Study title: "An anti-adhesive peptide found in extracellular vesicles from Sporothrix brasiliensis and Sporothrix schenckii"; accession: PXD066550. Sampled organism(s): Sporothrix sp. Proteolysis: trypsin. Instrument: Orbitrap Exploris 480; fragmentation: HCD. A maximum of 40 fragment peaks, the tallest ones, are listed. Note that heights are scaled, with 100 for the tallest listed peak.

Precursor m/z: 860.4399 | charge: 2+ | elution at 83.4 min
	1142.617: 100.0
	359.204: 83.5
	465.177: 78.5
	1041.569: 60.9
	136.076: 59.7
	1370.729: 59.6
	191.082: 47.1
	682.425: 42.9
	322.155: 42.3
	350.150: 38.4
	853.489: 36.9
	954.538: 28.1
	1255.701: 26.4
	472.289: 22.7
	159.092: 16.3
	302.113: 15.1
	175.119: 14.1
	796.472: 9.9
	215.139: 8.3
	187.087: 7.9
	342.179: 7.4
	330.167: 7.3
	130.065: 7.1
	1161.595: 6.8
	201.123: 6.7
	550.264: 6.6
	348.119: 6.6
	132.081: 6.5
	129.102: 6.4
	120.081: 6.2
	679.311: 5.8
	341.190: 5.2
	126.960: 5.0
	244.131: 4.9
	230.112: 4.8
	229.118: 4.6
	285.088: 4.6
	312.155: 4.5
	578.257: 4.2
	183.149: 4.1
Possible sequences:
1. YWDITSTGNPILPSR (secure)
Modified residues: none
Elemental formula: C78H118N20O24
Calculated monoisotopic mass: 1718.8628 Da
Error: +1.4 ppm
Explained intensity: 87%
Backbone bonds with an ion: 11 of 14
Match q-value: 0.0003
Order not shown by the fragments: Y1-W2, P10-I11, P13-S14
Fragment matches:
136.076,imm Y
159.092,imm W
175.119,y1
201.123,int DI-CO
215.139,int IT
229.118,int DI
302.113,int WD
312.155,int DIT-H2O
322.155,a2
330.167,int DIT
341.190,y3-H2O
342.179,y3-NH3
350.150,b2
359.204,y3
465.177,b3
472.289,y4
550.264,a4
578.257,b4
679.311,b5
682.425,y6
796.472,y7
853.489,y8
954.538,y9
1041.569,y10
1142.617,y11
1255.701,y12
1370.729,y13